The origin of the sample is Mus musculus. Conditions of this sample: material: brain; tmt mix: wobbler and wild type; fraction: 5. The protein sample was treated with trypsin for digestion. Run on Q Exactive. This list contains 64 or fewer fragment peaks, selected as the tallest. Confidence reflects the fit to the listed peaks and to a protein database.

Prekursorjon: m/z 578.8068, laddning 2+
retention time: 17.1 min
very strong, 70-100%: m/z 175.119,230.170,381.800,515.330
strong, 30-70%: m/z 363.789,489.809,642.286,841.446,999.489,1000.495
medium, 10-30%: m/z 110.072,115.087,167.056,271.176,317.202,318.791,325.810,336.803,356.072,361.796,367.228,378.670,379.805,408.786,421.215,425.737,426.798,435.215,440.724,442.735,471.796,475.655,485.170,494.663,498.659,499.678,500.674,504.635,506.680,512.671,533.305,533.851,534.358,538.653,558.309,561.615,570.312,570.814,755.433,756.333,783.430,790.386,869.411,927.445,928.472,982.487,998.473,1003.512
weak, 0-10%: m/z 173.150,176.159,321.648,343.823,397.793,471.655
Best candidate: [+229.1629]-HC[+57.0215]DNLLR, probability 70%
Peaks accounted for: 110.072 immonium H, 175.119 y1+, 230.170 cleaved tag, 271.176 y2-NH3+, 367.228 b1+, 378.670 b4++, 435.215 b5++, 515.330 y4+, 642.286 b3+, 756.333 b4+, 790.386 y6+, 869.411 b5+, 982.487 b6+